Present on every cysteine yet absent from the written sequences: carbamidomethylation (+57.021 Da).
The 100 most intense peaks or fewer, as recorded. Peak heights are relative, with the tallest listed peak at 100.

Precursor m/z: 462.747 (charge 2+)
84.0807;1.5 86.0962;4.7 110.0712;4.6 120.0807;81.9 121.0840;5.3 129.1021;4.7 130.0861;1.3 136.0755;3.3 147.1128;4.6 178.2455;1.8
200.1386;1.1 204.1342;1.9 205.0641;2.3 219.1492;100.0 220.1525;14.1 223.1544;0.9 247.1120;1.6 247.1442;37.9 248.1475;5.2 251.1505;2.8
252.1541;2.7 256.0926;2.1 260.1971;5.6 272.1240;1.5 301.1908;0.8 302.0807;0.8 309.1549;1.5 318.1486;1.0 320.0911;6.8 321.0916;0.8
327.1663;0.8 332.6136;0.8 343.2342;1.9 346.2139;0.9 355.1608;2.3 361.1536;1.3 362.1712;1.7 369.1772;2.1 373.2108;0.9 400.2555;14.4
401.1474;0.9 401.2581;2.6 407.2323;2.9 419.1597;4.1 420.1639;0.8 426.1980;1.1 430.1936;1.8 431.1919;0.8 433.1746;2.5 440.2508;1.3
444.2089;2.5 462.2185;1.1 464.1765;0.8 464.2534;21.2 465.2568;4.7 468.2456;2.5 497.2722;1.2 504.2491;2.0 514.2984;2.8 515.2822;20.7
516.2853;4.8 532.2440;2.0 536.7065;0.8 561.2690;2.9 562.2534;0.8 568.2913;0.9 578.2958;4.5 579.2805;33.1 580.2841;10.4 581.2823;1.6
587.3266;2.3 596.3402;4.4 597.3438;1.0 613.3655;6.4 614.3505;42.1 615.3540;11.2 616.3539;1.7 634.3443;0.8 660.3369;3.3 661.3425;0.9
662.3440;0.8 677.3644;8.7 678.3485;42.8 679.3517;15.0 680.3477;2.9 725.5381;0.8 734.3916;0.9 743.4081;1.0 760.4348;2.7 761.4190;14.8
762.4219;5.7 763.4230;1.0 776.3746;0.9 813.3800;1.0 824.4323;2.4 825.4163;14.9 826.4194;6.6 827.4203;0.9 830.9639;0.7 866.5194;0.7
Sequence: VFVN[Deamidated]GM[Oxidation]LK
Reliability: near certain, 98%
Alternative assignments: none
Chemical formula: C42H69N9O12S | Residues the ladder does not order: N4-G5
Explained peaks: imm. K-17 = 84.0807; imm. L/I = 86.0962; imm. F = 120.0807; imm. F+i = 121.0840; y1-18 = 129.1021; y1-17 = 130.0861; y1 = 147.1128; internal GM[Oxidation] = 205.0641; a2 = 219.1492; a2+i = 220.1525; b2 = 247.1442; b2+i = 248.1475; y2 = 260.1971; internal VN[Deamidated]G = 272.1240; internal GM[Oxidation]L = 318.1486; internal N[Deamidated]GM[Oxidation] = 320.0911; internal N[Deamidated]GM[Oxidation]+i = 321.0916; y3-64 = 343.2342; b3 = 346.2139; internal FVN[Deamidated] = 362.1712; y4-64 = 400.2555; y4-64+i = 401.2581; y3 = 407.2323; internal VN[Deamidated]GM[Oxidation] = 419.1597; internal VN[Deamidated]GM[Oxidation]+i = 420.1639; internal N[Deamidated]GM[Oxidation]L = 433.1746; b4-17 = 444.2089; y5-64 = 515.2822; y5-64+i = 516.2853; y5-17 = 562.2534; y5 = 579.2805; y5+i = 580.2841; y5+2i = 581.2823; y6-64 = 614.3505; y6-64+i = 615.3540; y6-64+2i = 616.3539; y6 = 678.3485; y6+i = 679.3517; y7-64 = 761.4190; y7-64+i = 762.4219; y7-64+2i = 763.4230; y7 = 825.4163; y7+i = 826.4194; y7+2i = 827.4203

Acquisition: organism=Prevotella intermedia ATCC 25611 = DSM 20706. Prevotella intermedia was fractionated into membrane, soluble, detergent-extracted inner membrane and outer membrane vesicle samples to characterise its O-glycoproteome. Some membrane and vesicle samples were partially deglycosylated with trifluoromethanesulfonic acid. Proteins were separated by SDS-PAGE into 12 gel segments, digested and analysed by LC-MS/MS. Sample details: strain: ATCC 25611. The protease here was trypsin. Spectrometer: Orbitrap Fusion Lumos.